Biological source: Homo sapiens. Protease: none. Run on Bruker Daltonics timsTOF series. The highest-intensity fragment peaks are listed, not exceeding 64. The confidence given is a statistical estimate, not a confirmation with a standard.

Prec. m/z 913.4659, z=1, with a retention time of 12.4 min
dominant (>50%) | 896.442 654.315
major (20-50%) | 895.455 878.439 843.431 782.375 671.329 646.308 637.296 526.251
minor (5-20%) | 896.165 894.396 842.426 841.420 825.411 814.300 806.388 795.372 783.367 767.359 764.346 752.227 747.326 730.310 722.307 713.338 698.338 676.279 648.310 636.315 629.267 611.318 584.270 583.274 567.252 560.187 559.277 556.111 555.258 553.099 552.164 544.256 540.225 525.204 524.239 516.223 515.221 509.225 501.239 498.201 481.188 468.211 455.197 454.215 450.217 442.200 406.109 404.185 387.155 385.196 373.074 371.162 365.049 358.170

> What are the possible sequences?
#1 APVSGNQQL	99%

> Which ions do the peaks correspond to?
358.17 is int VSGN | 371.16 is int NQQ | 387.16 is int SGNQ | 509.23 is b6-NH3 | 526.25 is b6 | 559.28 is y5 | 583.27 is int PVSGNQ | 584.27 is int PVSGNQ+i | 646.31 is y6 | 654.32 is b7 | 782.38 is b8 | 783.37 is b8+i | 825.41 is y8-NH3 | 842.43 is y8 | 895.46 is prec-H2O | 896.44 is prec-NH3